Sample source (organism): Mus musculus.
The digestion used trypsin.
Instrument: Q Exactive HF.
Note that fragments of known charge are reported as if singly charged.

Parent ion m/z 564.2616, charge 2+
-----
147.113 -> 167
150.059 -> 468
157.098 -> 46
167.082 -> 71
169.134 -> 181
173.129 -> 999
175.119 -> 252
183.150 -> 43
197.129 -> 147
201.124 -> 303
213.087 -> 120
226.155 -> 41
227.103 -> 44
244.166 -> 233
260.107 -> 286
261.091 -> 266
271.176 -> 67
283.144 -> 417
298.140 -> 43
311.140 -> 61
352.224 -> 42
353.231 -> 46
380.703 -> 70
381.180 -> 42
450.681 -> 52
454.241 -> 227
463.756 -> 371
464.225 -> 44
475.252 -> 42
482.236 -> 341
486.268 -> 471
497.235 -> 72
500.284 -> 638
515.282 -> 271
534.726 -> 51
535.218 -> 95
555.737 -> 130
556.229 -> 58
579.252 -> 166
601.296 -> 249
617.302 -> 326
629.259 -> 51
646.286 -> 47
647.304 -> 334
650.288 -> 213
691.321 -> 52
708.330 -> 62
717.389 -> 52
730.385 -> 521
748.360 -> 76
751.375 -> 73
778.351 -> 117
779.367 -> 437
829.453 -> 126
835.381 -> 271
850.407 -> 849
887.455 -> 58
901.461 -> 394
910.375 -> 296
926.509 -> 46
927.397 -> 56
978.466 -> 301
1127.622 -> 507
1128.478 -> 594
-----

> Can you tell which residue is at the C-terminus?
M = methionine.

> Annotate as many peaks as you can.
| m/z | ion |
|---|---|
| 150.06 | y_1 +M |
| 646.29 | y_6 |
| 927.40 | y_9 +SGH |
| 201.12 | b_2 +SL |
| 482.24 | b_5 +SGH |
| 708.33 | b_7 +PE |
| 779.37 | b_8 +A |
| 850.41 | b_9 +A |
| 978.47 | b_10 +Q |
| 260.11 | y_2-H2O |
| 261.09 | y_2-NH3 |
| 629.26 | y_6-NH3 |
| 910.38 | y_9-NH3 |
| 464.23 | b_5-H2O |
| 381.18 | b_8-H2O(2+) |
| 173.13 | a_2 |
| 454.24 | a_5 |
| 751.38 | a_8 |
| 298.14 | PEA internal |
| 497.24 | PEAAQ internal |

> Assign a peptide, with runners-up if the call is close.
SLSGHPEAAQM (prob. 99%)

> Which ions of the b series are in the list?
b2, b5, b7, b8, b9 and b10.